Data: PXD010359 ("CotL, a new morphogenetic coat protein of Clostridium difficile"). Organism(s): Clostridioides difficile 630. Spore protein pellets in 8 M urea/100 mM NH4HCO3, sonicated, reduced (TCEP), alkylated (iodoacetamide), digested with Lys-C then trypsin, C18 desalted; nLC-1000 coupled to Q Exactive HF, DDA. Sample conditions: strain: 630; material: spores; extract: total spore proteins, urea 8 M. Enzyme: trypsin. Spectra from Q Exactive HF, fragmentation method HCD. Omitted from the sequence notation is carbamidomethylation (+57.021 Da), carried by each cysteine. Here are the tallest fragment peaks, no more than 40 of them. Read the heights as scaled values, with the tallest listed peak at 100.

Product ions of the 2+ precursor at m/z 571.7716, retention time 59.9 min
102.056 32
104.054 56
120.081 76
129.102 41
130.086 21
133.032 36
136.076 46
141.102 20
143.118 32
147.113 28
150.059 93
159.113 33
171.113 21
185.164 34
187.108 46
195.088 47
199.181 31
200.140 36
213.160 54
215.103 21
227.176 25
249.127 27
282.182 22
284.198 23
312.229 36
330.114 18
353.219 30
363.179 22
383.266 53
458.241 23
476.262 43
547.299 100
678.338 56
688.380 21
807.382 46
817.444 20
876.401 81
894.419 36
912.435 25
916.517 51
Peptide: GHPALAMESVM [secure, 99%]
Modifications: none; Monoisotopic mass: 1141.5260 Da; Bonds covered: 8 of 10; Protein: CO-methylating acetyl-CoA synthase (CD630_07280, Q189S5); Protein's organism: Clostridioides difficile; Precursor neutral mass: 1141.529 Da
Ion assignments: b6 at 547.30 | y1 at 150.06 | b9-H2O at 876.40 | imm M at 104.05 | b7 at 678.34 | b2 at 195.09 | b8 at 807.38 | b5 at 476.26 | b9 at 894.42 | imm E at 102.06 | int. PALA at 353.22 | y2 at 249.13 | b4 at 363.18 | int. PAL at 282.18